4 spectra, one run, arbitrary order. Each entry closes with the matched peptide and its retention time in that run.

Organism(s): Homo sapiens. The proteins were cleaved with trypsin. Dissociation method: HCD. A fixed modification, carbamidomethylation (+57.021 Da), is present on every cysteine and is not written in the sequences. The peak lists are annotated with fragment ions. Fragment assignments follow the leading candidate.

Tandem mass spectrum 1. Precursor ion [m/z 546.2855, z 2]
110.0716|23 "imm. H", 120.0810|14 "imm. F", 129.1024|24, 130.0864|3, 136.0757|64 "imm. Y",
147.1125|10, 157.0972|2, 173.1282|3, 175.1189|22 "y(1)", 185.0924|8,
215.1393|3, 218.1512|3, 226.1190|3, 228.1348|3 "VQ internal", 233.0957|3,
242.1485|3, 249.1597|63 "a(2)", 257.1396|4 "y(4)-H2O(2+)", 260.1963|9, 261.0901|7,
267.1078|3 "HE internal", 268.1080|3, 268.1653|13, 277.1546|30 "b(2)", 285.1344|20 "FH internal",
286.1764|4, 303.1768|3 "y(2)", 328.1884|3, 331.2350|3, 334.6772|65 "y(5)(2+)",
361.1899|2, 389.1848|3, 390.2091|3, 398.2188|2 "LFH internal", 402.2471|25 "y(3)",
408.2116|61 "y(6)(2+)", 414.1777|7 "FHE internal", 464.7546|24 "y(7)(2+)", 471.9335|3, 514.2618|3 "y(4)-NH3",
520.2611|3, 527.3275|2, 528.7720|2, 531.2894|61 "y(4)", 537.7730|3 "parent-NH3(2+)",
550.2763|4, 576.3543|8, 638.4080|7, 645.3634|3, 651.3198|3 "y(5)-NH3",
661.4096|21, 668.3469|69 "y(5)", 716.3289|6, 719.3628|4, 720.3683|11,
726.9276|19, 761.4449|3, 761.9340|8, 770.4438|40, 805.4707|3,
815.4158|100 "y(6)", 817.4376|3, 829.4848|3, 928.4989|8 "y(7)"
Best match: YLFHEVQR
Conf.: almost certain
Runners-up: none close
Eluted at 34.4 min

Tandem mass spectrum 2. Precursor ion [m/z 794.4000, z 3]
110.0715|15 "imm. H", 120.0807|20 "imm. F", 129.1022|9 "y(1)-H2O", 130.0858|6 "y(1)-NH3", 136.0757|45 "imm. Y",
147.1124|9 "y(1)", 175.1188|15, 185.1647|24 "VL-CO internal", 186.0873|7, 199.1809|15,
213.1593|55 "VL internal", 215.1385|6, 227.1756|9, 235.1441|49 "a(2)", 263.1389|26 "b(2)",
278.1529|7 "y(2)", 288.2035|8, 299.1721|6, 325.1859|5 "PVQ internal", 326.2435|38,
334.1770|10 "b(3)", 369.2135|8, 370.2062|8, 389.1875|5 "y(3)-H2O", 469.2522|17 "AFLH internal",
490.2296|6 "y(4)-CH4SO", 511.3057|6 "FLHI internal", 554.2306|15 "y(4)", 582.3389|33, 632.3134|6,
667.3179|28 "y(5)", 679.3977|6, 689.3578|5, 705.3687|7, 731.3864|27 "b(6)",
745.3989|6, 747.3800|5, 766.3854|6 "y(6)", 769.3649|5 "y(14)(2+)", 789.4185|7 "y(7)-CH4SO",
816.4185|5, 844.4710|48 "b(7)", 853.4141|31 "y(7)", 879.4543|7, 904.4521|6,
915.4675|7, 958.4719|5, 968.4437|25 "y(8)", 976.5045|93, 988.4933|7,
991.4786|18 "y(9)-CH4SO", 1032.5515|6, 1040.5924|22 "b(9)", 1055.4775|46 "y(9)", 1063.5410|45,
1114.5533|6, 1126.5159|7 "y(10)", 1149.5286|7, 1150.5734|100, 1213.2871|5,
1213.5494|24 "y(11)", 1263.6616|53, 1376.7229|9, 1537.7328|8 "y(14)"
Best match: VYAFLHIPVQSASDSVLM(ox)EMK
Conf.: almost certain
Runners-up: none close
Eluted at 55.7 min

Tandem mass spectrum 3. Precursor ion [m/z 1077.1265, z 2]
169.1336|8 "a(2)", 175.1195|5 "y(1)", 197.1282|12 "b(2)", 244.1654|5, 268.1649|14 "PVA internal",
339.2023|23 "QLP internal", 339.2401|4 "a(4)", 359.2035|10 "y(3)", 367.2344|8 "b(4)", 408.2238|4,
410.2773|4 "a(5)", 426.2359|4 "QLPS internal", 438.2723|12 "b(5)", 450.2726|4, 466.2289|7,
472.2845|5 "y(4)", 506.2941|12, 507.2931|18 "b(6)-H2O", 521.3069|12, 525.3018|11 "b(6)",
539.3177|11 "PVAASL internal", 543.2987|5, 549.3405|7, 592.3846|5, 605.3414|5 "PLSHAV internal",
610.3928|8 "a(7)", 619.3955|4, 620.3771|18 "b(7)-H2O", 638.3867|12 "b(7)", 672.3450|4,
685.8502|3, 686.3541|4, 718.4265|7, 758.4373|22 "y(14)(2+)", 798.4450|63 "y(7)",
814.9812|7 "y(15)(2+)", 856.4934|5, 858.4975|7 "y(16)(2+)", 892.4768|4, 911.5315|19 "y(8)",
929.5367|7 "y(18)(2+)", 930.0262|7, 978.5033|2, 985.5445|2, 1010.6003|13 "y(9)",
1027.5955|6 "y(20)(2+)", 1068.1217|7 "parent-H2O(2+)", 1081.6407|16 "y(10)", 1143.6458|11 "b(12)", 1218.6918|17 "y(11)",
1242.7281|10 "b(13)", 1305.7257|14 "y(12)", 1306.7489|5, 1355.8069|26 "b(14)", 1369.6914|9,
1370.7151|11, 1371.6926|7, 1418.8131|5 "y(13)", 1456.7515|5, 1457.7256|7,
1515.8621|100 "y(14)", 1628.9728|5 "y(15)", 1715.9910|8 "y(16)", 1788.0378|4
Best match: VPVAASLPLSHAVIPTQLPSR
Conf.: almost certain
Runners-up: none close
Eluted at 50.2 min

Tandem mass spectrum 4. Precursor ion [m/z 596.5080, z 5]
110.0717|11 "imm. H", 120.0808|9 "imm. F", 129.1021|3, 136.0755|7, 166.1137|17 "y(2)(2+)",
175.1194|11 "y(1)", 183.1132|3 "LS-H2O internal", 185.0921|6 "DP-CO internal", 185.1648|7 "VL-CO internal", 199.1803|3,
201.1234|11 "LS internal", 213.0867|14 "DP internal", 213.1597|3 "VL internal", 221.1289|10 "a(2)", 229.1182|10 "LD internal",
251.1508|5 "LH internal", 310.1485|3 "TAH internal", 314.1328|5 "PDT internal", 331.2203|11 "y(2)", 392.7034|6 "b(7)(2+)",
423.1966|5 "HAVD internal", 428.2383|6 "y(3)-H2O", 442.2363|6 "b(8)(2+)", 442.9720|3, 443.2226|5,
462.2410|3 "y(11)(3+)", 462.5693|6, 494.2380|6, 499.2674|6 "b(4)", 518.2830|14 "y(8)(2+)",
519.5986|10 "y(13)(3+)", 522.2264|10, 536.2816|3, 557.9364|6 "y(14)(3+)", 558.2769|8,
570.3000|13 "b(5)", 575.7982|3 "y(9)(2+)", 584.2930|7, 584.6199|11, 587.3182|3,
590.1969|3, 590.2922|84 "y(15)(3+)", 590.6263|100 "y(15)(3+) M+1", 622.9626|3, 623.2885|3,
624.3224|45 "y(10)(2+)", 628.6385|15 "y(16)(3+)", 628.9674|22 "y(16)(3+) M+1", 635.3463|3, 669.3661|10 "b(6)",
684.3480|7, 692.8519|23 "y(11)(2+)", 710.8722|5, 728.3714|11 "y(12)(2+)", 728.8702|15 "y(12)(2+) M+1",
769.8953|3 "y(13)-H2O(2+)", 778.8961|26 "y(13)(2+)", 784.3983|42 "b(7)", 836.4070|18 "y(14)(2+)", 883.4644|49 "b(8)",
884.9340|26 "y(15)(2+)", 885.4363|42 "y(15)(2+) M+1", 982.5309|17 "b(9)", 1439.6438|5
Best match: TFLHAVDVVLDPDTAHPDLFLSEDRR
Conf.: almost certain
Runners-up: none close
Eluted at 55.5 min